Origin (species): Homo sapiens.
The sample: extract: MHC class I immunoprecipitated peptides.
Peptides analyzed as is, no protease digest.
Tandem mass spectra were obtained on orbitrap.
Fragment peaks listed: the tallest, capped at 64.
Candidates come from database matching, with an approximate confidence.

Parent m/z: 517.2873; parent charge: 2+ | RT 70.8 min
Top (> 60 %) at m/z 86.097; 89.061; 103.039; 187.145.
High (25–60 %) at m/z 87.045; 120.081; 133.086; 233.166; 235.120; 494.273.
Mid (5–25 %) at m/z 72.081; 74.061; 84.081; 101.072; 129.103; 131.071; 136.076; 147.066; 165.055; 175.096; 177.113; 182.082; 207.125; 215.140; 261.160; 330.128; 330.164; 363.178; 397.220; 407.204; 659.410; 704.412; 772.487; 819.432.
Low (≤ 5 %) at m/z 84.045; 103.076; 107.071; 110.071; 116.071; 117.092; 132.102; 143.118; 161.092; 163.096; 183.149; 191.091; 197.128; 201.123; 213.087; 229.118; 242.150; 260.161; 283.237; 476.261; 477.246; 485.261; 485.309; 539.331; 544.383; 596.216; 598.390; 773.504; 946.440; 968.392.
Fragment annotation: y1 (132.10), y2 (260.16), y3 (397.22), y4 (494.27), y6 (704.41), y7 (819.43), b2 (215.14), b3 (330.16), y2-H2O (242.15), y4-H2O (476.26), y4-NH3 (477.25), b2-H2O (197.13), a1 (74.06), a2 (187.15), internal PHQ (363.18), imm(Q-NH3) (84.05), imm(L/I) (86.10), imm(Q) (101.07), imm(H) (110.07)
Interpretation: TIDPIPHQL
How sure: 0.99
Modifications: none; Formula: C47H76N12O14; Theoretical neutral mass: 1032.5604 Da; Precursor mass error: -0.3 ppm; Backbone bonds with an ion: 6 of 8; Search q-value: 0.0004; Taxon: Homo sapiens; Precursor neutral mass: 1032.560 Da; Residues whose order the peaks leave open: T1-I2, P4-I5